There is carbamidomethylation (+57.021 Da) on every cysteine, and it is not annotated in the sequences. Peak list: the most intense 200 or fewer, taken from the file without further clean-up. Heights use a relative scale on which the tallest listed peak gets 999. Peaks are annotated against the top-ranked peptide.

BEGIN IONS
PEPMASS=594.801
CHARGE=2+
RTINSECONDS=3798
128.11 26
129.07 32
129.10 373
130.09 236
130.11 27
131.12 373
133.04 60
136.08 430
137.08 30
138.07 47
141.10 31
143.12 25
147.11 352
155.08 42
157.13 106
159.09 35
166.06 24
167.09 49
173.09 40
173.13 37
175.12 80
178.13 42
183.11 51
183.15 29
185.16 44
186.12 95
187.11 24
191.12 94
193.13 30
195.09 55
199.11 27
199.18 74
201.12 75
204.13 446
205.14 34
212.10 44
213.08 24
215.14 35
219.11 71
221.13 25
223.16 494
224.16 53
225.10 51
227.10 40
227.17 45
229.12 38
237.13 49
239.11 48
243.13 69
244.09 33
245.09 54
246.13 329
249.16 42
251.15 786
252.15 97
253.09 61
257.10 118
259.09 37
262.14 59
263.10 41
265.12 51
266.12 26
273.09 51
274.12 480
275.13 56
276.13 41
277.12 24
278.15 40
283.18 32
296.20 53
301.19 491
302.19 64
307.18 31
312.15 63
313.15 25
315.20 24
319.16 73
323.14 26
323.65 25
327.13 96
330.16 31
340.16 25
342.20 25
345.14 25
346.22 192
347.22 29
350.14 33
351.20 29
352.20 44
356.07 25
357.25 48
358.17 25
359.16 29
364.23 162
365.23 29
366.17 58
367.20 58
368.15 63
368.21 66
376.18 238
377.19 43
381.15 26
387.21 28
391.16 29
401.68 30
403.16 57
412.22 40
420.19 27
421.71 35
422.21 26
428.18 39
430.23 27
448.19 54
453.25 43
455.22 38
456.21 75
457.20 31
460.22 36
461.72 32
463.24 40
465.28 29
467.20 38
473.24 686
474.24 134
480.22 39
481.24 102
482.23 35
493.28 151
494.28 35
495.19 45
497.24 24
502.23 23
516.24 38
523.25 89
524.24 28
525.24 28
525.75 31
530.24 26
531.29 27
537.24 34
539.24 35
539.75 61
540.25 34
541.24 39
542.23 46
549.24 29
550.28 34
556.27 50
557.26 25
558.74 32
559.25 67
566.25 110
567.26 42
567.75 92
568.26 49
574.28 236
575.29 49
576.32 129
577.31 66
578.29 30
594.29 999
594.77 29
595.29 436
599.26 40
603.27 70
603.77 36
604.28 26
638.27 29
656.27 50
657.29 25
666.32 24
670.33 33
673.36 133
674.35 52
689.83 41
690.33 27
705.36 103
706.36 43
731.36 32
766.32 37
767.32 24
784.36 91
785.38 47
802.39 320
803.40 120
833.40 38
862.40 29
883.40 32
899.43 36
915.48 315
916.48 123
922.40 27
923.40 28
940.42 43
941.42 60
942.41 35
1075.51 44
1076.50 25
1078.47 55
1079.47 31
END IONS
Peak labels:
- 129.10: y1-H2O+
- 130.09: y1-NH3+
- 130.11: y1-H2O+ isotope
- 133.04: immonium C(cam)
- 147.11: y1+
- 246.13: a2+
- 262.14: y2+
- 274.12: b2+
- 275.13: b2+ isotope
- 313.15: TPN internal
- 327.13: PND internal
- 342.20: IEV internal
- 358.17: y3-H2O+
- 359.16: y3-NH3+
- 376.18: y3+
- 377.19: y3+ isotope
- 387.21: b3+
- 403.16: CIE internal
- 412.22: VTPN internal
- 428.18: TPND internal
- 455.22: y4-H2O+
- 456.21: y4-NH3+
- 473.24: y4+
- 474.24: y4+ isotope
- 502.23: CIEV internal
- 556.27: y5-H2O+
- 557.26: y5-NH3+
- 574.28: y5+
- 575.29: y5+ isotope
- 673.36: y6+
- 802.39: y7+
- 803.40: y7+ isotope
- 915.48: y8+
- 916.48: y8+ isotope
- 1075.51: y9+
Interpretation: LCIEVTPNDK (99%)
Modified residues: only the fixed ones
Share of listed intensity explained: 30%
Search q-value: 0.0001
Stretches of unproven order: none

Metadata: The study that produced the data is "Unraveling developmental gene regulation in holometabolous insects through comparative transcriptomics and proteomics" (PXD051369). Organism of origin: Bombyx mori. Sample details: material: whole animal; time: egg, freshly laid (white); stage: egg. Enzymatic digestion was performed using trypsin. Fragment spectra were generated by HCD and measured on Orbitrap Exploris 480.